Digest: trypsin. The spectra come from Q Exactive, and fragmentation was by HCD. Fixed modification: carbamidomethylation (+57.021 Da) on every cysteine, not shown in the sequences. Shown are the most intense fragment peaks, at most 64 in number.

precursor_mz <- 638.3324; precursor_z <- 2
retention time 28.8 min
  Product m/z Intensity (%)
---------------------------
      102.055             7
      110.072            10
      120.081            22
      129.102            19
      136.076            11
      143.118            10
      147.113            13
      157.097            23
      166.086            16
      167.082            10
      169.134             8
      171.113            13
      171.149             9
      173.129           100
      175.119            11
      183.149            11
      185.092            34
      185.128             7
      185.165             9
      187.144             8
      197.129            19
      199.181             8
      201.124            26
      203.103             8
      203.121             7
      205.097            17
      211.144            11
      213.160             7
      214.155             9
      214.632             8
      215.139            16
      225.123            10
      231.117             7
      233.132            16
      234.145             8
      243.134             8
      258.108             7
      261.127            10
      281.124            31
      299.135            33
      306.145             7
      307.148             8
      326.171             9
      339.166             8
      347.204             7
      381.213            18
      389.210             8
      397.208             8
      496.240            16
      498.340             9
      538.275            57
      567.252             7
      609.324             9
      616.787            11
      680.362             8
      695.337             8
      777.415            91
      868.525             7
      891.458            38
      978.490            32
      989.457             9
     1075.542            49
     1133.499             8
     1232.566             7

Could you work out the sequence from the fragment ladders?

The precursor appears at m/z 638.3324 with charge 2+; its neutral mass is 1274.650 Da.

y ladder from the C-terminus, baseline water + proton = 19.018:
y1 147.113: +128.095 = K
y2 234.145: +87.032 = S
y3 381.213: +147.068 = F
y4 496.240: +115.027 = D
y5 609.324: +113.084 = L/I
y6 680.362: +71.038 = A
y7 777.415: +97.053 = P
y8 891.458: +114.043 = N
y9 978.490: +87.032 = S
y10 1075.542: +97.052 = P
Going from the last y ion to the whole peptide (MH+): 200.12 = a mass that would fit L/I + S, or T + V

Putting the steps together: <gap 200.12>PSNPALDFSK. This is not a full sequence. L = Leu or Ile.

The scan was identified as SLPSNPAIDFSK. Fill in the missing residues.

200.12: SL, 200.116 by calculation
Calculated mass 1274.651 Da; observed 1274.650 Da.

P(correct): 99%
Identified fragments: 147.11 -> y1, 234.15 -> y2, 381.21 -> y3, 496.24 -> y4, 609.32 -> y5, 680.36 -> y6, 777.42 -> y7, 389.21 -> y7(2+), 891.46 -> y8, 978.49 -> y9, 1075.54 -> y10, 538.28 -> y10(2+), 201.12 -> b2, 129.10 -> y1-H2O, 173.13 -> a2, 157.10 -> internal-PS-CO, 167.08 -> internal-PS-H2O, 183.15 -> internal-LP-CO, 185.09 -> internal-PS, 185.13 -> internal-AI, 211.14 -> internal-LP, 281.12 -> internal-PSN-H2O, 299.14 -> internal-PSN, 397.21 -> internal-PAID, 120.08 -> imm F